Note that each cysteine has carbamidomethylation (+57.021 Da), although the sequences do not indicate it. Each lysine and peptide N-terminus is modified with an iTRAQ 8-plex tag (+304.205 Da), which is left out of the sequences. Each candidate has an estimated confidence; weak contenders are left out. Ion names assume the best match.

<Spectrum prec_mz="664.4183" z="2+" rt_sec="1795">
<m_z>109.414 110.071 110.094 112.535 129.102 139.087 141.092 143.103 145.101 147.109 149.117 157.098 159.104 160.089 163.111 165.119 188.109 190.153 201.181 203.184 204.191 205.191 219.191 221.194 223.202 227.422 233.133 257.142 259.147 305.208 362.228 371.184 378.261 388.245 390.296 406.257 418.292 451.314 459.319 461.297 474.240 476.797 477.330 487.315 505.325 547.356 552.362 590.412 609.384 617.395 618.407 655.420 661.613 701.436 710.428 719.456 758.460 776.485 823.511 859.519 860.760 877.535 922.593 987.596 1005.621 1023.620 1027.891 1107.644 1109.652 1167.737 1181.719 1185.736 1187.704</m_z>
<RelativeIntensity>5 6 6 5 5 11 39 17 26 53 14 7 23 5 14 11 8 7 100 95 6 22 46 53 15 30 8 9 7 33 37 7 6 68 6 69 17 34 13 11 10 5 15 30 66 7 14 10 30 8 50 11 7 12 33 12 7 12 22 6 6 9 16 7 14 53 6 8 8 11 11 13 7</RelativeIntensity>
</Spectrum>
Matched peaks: 406.257 is b1 | 505.325 is b2 | 618.407 is b3 | 451.314 is y1 | 305.208 is whole tag | 710.428 is y4 | 487.315 is b2-H2O | 609.384 is y3 | 823.511 is y5 | 477.330 is a2 | 552.362 is y2 | 776.485 is b5 | 719.456 is b4 | 701.436 is b4-H2O | 655.420 is parent-H2O++ | 590.412 is a3 | 758.460 is b5-H2O | 378.261 is a1 | 859.519 is b6-H2O
Proposed sequence: TVLTGTK
Est. probability: 0.99
Lower-ranked matches: none found
Modified residues: only the fixed ones
Monoisotopic mass: 1326.8332 Da
Cleavages seen: 6 of 6
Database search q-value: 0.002
Precursor neutral mass: 1326.822 Da
Residues the ladder does not order: none

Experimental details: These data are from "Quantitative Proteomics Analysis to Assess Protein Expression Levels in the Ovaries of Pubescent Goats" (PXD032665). The biological material was derived from Capra hircus. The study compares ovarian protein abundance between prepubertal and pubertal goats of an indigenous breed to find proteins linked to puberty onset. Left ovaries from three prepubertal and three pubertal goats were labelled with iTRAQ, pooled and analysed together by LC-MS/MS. Sample details: strain: Anhui white goat; material: ovary; itraq mix: prepubertal and pubertal ovaries. Digestion protease: trypsin. The instrument in this experiment was Q Exactive HF.